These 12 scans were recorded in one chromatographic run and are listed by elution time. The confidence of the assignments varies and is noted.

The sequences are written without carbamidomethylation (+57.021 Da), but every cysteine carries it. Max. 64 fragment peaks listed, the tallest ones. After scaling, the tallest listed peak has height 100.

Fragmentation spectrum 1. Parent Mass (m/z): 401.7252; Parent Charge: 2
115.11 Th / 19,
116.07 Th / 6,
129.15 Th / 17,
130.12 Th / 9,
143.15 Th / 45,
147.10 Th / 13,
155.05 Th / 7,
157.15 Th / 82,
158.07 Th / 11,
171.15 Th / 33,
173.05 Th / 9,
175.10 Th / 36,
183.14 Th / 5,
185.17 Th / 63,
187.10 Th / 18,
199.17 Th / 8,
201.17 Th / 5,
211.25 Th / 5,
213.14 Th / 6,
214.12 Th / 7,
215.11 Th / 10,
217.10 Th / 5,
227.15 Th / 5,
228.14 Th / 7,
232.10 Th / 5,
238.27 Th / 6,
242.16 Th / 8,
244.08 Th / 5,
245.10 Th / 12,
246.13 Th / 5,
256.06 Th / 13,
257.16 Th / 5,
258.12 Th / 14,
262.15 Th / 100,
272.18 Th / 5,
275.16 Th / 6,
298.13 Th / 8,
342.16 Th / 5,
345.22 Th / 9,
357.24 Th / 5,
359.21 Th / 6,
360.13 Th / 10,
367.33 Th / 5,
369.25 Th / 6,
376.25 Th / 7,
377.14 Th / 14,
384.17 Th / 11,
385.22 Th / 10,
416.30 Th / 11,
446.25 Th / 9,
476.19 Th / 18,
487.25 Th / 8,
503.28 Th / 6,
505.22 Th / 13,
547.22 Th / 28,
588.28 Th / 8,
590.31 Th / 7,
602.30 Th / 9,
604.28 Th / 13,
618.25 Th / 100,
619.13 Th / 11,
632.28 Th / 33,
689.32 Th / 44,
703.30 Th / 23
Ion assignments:
* 175.10 = y1 +R
* 262.15 = y2 +S
* 377.14 = y3 +D
* 476.19 = y4 +V
* 547.22 = y5 +A
* 618.25 = y6 +A
* 689.32 = y7 +A
* 345.22 = y7++
* 185.17 = b2 +LA
* 256.06 = b3 +A
* 244.08 = y2-H2O
* 245.10 = y2-NH3
* 359.21 = y3-H2O
* 360.13 = y3-NH3
* 157.15 = a2
* 228.14 = a3
* 619.13 = y6 13C
Rank 1: LAAAVDSR
Confidence: 98%
Runners-up: n/a

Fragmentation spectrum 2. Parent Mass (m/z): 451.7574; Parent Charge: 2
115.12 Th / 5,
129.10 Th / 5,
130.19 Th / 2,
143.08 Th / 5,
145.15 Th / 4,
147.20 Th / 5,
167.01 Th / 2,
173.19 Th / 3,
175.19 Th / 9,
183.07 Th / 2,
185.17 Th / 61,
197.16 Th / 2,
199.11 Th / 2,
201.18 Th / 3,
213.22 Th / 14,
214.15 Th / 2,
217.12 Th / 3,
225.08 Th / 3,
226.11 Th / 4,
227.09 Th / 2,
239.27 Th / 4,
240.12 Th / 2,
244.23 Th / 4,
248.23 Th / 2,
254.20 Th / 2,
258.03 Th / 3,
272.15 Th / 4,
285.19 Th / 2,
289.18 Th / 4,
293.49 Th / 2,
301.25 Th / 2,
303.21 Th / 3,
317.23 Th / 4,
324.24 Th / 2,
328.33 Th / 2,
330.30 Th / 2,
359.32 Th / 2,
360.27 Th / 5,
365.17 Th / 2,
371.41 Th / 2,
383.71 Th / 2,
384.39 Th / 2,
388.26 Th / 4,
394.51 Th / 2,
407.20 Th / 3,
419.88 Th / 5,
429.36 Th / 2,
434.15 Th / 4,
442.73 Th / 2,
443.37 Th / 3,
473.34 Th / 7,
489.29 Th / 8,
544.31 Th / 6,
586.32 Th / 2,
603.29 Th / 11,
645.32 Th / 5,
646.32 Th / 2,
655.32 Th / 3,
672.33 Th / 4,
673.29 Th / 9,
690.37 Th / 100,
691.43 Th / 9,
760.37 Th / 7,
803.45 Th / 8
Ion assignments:
* 175.19 = y1 +R
* 289.18 = y2 +N
* 388.26 = y3 +V
* 489.29 = y4 +T
* 603.29 = y5 +N
* 690.37 = y6 +S
* 803.45 = y7 +I
* 213.22 = b2 +VI
* 672.33 = y6-H2O
* 673.29 = y6-NH3
* 185.17 = a2
* 691.43 = y6 13C
Rank 1: VISNTVNR
Confidence: 95%
Runners-up: n/a

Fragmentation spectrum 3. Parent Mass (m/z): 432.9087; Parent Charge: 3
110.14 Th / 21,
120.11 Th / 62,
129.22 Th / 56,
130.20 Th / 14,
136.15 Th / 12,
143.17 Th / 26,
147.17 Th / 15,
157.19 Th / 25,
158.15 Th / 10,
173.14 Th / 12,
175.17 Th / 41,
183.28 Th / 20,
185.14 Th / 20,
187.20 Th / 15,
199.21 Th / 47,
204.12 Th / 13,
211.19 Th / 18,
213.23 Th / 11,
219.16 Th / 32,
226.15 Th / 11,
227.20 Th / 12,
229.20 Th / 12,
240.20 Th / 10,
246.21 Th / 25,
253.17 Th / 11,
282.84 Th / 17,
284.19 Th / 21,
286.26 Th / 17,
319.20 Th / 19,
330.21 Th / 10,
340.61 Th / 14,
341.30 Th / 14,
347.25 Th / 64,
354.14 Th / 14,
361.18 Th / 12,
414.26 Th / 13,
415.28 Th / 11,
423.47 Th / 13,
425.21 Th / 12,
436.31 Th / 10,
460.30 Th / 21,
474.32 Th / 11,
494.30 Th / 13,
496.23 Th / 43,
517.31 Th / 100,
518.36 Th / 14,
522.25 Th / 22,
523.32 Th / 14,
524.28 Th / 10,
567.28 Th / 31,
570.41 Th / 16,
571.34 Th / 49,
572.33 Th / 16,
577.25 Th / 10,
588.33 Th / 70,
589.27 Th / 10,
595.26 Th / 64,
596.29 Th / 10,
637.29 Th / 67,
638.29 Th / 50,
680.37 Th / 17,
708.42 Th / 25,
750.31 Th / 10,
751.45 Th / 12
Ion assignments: none made
Rank 1: no confident match

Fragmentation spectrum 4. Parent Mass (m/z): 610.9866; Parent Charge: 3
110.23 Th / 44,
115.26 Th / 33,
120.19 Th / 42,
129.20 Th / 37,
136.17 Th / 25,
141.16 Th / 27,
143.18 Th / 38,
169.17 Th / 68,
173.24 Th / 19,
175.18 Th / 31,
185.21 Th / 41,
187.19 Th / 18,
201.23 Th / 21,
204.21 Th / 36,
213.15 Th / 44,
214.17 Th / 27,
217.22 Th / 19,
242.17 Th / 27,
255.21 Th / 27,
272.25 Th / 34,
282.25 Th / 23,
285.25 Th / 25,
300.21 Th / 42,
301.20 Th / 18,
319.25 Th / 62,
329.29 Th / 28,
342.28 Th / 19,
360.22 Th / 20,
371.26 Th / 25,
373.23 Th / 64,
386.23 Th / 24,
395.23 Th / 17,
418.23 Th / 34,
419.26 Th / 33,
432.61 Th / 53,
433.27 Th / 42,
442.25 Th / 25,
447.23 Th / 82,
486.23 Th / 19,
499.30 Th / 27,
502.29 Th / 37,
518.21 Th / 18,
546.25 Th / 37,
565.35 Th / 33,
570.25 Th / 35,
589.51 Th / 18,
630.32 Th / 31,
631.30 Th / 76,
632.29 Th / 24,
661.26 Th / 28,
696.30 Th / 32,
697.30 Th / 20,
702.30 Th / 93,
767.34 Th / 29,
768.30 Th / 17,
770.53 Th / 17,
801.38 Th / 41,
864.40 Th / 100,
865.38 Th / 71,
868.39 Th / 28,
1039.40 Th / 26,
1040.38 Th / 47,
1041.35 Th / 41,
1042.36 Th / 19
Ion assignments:
* 175.18 = y1 +R
* 386.23 = y6++
* 329.29 = y8+++ +TL
* 631.30 = y10++ +LY
* 342.28 = b3 +EVL
* 570.25 = b5 +EV
* 201.23 = a2
* 110.23 = imm H
* 136.17 = imm Y
Rank 1: EVLEVLYTLIHGCER
Confidence: 35%
Runners-up: n/a

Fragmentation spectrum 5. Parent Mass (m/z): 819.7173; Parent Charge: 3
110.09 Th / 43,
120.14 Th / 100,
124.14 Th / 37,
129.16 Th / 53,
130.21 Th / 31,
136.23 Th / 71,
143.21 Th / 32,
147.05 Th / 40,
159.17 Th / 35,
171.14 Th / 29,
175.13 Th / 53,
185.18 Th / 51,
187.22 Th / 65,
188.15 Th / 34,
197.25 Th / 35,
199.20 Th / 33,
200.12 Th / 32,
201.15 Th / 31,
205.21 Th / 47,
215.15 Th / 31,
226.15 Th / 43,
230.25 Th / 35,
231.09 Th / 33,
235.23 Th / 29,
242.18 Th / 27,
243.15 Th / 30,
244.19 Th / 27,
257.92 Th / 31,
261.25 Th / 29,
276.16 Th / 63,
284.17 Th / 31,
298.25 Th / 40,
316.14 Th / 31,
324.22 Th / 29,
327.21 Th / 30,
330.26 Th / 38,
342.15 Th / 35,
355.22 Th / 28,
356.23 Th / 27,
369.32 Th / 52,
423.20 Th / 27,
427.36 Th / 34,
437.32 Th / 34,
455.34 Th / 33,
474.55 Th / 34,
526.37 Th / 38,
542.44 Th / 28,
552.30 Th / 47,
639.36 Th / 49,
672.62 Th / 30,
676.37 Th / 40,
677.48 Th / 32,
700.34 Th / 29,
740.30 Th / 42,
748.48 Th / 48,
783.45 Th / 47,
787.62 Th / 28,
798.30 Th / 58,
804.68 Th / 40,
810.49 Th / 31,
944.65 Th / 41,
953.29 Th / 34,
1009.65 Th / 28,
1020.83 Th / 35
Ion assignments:
* 147.05 = y1 +K
* 639.36 = y11++
* 205.21 = b2 +GM[+15.9949]
* 276.16 = b3 +A
* 748.48 = b14++
* 129.16 = y1-H2O
* 120.14 = imm F
Rank 1: GM[+15.9949]AACQTLFAILDSEQEKDEGK
Confidence: 45%
Runners-up: n/a

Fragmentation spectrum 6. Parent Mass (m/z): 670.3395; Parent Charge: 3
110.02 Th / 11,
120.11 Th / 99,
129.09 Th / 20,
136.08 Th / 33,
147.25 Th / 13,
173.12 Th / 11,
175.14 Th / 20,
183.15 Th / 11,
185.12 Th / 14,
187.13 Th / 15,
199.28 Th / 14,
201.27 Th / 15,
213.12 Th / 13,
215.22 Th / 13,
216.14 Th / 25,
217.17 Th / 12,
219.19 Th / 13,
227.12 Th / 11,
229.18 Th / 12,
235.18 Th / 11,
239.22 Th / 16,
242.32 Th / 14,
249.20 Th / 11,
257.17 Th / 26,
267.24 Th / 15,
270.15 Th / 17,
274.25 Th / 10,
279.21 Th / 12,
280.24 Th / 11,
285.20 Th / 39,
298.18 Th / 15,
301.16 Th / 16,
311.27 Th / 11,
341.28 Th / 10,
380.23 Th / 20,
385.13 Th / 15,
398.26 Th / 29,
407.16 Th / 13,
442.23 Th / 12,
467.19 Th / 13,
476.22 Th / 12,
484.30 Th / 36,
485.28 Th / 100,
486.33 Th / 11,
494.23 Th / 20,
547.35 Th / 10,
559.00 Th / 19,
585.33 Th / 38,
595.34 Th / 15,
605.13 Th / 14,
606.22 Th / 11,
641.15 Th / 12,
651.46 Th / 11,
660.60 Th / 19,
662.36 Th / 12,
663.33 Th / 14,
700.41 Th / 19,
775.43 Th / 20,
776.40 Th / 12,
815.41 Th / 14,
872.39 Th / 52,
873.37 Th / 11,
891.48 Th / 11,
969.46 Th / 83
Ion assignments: none made
Rank 1: no peptide assigned

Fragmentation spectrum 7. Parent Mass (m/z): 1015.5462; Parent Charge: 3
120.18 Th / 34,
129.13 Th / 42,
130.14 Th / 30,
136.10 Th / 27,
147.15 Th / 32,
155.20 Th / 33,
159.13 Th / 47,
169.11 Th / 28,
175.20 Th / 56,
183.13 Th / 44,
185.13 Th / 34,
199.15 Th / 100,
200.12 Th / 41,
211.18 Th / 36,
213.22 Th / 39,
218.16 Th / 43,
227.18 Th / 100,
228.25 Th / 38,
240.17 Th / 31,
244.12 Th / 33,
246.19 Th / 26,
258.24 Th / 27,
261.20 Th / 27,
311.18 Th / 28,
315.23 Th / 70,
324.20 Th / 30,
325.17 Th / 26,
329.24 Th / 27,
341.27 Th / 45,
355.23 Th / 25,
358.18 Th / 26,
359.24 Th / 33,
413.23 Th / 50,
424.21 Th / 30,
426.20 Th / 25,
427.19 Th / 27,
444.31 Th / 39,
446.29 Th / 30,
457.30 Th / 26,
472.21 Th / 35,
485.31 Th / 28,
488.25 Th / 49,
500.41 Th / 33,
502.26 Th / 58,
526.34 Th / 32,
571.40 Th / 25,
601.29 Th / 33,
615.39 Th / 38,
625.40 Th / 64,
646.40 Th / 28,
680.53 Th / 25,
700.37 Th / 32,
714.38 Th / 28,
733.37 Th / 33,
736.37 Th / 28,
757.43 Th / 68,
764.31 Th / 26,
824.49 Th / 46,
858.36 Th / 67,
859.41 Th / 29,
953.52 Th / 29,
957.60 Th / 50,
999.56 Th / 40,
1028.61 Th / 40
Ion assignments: none made
Rank 1: unidentified

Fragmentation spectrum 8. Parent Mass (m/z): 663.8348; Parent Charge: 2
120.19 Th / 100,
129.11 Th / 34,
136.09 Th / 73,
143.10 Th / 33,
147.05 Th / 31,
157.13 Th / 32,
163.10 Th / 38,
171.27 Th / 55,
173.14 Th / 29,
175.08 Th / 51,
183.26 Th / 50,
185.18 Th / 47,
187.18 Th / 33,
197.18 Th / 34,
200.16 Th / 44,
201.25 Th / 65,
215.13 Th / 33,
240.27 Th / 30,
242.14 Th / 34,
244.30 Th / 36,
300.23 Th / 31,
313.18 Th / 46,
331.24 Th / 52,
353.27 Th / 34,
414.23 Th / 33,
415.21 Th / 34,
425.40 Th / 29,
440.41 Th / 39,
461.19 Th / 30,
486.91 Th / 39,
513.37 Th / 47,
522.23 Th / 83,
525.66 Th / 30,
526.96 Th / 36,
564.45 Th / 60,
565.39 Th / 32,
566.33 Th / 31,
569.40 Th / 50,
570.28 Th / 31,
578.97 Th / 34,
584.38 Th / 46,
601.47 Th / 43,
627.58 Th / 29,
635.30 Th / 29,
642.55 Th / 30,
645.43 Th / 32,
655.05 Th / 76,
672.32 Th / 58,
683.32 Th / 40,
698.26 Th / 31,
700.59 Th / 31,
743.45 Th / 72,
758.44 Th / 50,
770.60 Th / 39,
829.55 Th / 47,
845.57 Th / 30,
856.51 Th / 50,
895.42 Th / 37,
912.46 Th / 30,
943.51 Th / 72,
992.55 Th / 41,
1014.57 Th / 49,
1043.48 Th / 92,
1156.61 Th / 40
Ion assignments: none made
Rank 1: unassigned

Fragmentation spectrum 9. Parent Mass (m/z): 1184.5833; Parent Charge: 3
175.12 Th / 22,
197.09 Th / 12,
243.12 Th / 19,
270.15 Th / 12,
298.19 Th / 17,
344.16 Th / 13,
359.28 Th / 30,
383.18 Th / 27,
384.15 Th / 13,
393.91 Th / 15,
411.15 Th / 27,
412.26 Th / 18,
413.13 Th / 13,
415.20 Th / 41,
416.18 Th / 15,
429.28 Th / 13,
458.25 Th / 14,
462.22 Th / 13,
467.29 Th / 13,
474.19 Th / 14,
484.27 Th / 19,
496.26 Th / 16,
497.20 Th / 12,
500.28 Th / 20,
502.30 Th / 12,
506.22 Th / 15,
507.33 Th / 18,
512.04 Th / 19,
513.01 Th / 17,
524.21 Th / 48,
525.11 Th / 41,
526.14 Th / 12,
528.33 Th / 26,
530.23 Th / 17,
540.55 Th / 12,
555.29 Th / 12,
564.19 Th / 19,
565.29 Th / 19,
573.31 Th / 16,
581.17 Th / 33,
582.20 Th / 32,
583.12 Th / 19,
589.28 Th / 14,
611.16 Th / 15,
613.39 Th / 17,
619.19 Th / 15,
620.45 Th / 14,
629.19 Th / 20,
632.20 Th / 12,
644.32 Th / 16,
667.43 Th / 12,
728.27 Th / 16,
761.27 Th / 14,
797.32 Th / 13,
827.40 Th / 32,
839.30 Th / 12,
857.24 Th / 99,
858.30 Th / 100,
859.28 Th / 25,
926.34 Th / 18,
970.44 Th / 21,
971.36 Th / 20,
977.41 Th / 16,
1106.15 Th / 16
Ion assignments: none made
Rank 1: unassigned

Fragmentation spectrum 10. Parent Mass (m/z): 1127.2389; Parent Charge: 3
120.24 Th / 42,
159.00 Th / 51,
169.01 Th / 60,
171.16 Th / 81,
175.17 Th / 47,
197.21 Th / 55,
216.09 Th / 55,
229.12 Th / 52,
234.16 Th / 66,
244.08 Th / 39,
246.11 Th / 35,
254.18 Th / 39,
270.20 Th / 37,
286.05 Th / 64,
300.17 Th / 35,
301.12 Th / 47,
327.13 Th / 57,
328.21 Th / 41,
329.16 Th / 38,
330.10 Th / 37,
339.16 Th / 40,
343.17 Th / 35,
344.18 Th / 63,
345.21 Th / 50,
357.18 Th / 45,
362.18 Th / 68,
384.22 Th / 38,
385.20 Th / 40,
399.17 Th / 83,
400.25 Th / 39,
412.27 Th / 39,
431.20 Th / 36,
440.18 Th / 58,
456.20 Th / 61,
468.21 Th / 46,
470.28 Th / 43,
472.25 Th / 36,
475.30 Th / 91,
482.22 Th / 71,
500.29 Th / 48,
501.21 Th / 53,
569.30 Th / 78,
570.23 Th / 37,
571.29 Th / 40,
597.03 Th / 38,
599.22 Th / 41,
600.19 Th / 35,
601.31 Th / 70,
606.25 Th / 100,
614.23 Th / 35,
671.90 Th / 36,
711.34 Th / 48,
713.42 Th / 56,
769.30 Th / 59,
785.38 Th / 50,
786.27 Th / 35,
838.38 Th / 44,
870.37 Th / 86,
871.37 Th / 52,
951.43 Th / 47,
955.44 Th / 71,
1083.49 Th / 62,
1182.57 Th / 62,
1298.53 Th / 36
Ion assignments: none made
Rank 1: unidentified

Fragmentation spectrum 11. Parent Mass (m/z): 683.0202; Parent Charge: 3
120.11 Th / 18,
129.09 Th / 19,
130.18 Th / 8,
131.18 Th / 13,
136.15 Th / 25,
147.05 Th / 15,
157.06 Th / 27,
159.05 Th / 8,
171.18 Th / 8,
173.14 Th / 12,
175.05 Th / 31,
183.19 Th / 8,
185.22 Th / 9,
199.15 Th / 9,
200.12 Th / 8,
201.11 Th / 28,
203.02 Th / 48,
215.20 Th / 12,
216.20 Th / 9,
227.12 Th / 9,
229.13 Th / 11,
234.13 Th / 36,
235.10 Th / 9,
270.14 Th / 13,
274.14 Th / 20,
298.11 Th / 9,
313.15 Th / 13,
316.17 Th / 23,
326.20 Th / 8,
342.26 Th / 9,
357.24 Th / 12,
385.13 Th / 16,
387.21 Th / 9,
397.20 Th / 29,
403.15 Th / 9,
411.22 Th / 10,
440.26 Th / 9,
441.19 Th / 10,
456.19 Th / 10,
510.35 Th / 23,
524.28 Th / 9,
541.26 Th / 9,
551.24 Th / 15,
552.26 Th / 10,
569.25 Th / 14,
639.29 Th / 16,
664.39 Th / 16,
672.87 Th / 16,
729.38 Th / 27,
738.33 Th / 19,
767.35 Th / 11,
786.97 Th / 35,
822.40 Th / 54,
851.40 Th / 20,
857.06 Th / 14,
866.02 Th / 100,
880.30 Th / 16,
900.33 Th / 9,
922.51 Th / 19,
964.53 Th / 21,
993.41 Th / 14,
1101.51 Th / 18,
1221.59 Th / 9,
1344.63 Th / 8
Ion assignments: none made
Rank 1: no reliable match

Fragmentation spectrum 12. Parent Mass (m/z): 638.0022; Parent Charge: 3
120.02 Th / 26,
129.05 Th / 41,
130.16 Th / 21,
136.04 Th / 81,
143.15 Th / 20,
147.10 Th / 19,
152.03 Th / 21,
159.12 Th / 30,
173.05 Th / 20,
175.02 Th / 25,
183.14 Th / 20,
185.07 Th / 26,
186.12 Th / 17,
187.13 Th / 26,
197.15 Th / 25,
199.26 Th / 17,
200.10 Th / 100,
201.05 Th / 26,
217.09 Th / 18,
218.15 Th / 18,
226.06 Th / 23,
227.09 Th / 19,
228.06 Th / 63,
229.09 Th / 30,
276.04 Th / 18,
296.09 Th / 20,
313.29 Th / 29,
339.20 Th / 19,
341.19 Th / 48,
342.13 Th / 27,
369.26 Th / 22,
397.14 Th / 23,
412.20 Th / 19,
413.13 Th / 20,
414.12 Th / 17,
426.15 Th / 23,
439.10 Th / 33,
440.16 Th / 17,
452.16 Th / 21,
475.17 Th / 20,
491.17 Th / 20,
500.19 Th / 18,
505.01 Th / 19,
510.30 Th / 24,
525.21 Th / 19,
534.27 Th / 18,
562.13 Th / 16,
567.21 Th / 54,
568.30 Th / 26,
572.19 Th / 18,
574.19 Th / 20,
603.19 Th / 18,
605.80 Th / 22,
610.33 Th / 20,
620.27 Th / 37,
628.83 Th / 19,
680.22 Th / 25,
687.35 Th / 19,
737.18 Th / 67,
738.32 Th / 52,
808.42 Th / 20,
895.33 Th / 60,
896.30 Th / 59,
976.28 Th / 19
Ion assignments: none made
Rank 1: no reliable match

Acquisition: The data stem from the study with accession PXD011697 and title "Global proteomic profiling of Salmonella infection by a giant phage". Sampled organism(s): Salmonella phage SPN3US. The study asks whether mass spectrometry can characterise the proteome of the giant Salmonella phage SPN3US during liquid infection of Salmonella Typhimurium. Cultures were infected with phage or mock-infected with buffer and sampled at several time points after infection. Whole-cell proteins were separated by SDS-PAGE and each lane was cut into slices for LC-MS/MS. Experimental condition: material: cells; medium: M9CA medium with glucose. The protease used was trypsin. The peptides were measured on Orbitrap Fusion Lumos. Expect fragment mass errors of up to 0.5 m/z.